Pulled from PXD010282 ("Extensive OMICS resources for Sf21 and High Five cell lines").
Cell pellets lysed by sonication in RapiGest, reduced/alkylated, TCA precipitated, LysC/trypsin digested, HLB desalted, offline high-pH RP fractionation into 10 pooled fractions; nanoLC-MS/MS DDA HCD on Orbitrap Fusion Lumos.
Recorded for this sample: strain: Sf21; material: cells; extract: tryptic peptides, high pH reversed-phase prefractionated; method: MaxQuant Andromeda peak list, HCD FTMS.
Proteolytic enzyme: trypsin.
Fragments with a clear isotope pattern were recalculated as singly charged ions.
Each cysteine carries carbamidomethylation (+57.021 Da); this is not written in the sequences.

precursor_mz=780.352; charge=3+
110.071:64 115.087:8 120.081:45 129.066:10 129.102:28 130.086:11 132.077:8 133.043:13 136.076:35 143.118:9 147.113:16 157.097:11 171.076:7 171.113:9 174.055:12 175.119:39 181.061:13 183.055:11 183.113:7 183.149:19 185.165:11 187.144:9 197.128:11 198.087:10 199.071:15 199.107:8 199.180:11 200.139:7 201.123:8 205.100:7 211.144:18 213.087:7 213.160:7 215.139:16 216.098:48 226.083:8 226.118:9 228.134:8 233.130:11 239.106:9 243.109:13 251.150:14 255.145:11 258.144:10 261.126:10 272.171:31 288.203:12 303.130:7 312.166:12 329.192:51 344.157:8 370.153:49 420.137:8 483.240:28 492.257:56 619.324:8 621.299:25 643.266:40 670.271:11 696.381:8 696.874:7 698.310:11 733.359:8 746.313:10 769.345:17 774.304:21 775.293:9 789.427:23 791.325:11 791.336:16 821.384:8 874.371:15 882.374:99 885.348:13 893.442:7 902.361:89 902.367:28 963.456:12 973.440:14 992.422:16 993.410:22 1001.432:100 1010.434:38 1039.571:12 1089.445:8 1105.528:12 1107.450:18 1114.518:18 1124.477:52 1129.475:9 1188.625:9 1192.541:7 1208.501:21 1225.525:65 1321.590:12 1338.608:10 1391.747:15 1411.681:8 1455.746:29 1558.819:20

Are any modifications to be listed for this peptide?
No, nothing to report.

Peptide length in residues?
The peptide is 19 residues long.

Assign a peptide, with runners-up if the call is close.
TMHLCMQVLTNQTCEYGPR
Probability: 99%

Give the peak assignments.
175.12 [y1 +R], 272.17 [y2 +P], 329.19 [y3 +G], 492.26 [y4 +Y], 621.30 [y5 +E], 882.37 [y7 +TC], 1010.43 [y8 +Q], 1124.48 [y9 +N], 1225.53 [y10 +T], 1338.61 [y11 +L], 370.15 [b3 +TMH], 483.24 [b4 +L], 643.27 [b5 +C], 774.30 [b6 +M], 902.37 [b7 +Q], 1001.43 [b8 +V], 1114.52 [b9 +L], 255.15 [y2-NH3], 312.17 [y3-NH3], 992.42 [y8-H2O], 993.41 [y8-NH3], 1107.45 [y9-NH3], 1208.50 [y10-NH3], 1321.59 [y11-NH3], 885.35 [b7-NH3], 205.10 [a2], 746.31 [a6], 874.37 [a7], 973.44 [a8], 185.17 [internal VL-CO], 187.14 [internal LT-CO], 197.13 [internal LT-H2O], 198.09 [internal TN-H2O], 200.14 [internal QV-CO], 213.16 [internal VL], 215.14 [internal LT], 216.10 [internal TN], 228.13 [internal QV], 243.11 [internal NQ], 251.15 [internal HL], 344.16 [internal TNQ], 420.14 [internal CMQ], 110.07 [immonium H], 133.04 [immonium C(cam)], 136.08 [immonium Y]

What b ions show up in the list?
b3, b4, b5, b6, b7, b8 and b9.

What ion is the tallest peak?
Peak at m/z 1001.432, assigned b8: the first 8 residues (TMHLCMQV), charge 1+.

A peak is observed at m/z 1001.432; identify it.
The m/z 1001.432 peak is b8, meaning the first 8 residues (TMHLCMQV), charge 1+.

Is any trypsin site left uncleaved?
No.